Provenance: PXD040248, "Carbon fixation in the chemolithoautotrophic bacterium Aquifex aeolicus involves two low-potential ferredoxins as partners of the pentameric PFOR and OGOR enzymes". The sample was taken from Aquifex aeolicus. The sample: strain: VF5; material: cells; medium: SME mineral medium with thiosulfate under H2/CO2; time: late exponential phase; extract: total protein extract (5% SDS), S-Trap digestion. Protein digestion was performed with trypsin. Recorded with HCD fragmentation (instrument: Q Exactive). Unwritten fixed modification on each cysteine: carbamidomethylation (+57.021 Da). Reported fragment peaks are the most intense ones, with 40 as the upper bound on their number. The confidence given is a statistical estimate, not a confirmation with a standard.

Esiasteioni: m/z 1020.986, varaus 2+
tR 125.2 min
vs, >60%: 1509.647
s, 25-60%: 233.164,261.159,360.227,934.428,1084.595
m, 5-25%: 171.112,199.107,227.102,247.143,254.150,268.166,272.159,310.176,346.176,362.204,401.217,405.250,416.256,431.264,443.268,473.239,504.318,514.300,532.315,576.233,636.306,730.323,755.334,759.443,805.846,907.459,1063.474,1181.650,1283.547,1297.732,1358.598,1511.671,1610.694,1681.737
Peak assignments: 171.112 internal VA, 199.107 internal TP, 227.102 internal PE, 233.164 a2, 247.143 internal FV, 254.150 internal VAT-H2O, 261.159 b2, 272.159 internal VAT, 310.176 y2, 360.227 b3, 431.264 b4, 473.239 y3, 504.318 a5, 514.300 b5-H2O, 532.315 b5, 576.233 internal PEGYE, 636.306 y4, 755.334 y12^2, 805.846 y13^2, 934.428 y7, 1063.474 y8, 1283.547 y10, 1509.647 y12, 1610.694 y13, 1681.737 y14
Plausible peptides:
- LFVATPEGYEPNSYYYK [confident, 99%]
Modified residues: none | Intensity explained: 75% | Bonds covered: 10 of 16 | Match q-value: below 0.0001 | Stretches of unproven order: L1-F2, P6-E7, G8-Y9, P11-S13, Y16-K17